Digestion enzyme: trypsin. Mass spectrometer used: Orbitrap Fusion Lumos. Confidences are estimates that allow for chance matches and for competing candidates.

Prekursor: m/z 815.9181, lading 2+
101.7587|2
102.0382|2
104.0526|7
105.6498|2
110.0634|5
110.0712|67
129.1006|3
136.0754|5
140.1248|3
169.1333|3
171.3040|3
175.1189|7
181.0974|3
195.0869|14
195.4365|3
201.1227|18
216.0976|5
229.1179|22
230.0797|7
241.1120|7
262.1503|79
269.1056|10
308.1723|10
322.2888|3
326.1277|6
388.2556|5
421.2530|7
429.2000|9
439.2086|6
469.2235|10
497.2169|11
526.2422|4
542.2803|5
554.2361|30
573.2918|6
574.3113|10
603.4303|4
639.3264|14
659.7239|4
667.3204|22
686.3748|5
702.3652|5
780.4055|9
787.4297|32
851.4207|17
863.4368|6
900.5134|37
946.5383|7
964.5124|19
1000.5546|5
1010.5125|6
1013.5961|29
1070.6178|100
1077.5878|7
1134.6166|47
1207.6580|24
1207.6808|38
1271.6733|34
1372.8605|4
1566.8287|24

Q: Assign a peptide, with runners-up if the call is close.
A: DLMHGLITLM[+15.9949]LDSR
Certainty: almost certain
Close rivals: none found

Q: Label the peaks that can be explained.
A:
104.0526,immonium M
110.0712,immonium H
175.1189,y1
195.0869,internal HG
201.1227,a2
229.1179,b2
241.1120,internal MH-CO
262.1503,y2
269.1056,internal MH
308.1723,internal HGL
326.1277,internal MHG
421.2530,internal HGLI
439.2086,internal LMHG
469.2235,a4
497.2169,b4
526.2422,a5
554.2361,b5
639.3264,a6
667.3204,b6
780.4055,b7
787.4297,y7-CH4SO
851.4207,y7
863.4368,b8-H2O
900.5134,y8-CH4SO
964.5124,y8
1013.5961,y9-CH4SO
1070.6178,y10-CH4SO
1077.5878,y9
1134.6166,y10
1207.6808,y11-CH4SO
1271.6733,y11

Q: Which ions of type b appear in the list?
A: b2, b4, b5, b6 and b7.

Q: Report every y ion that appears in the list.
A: y1, y2, y7, y8, y9, y10 and y11.

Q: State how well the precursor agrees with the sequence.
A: A theoretical m/z of 815.9182 puts the error at -0.1 ppm.

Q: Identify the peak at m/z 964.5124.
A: Identity of m/z 964.5124: y8 - the last 8 residues (ITLMLDSR), charge 1+.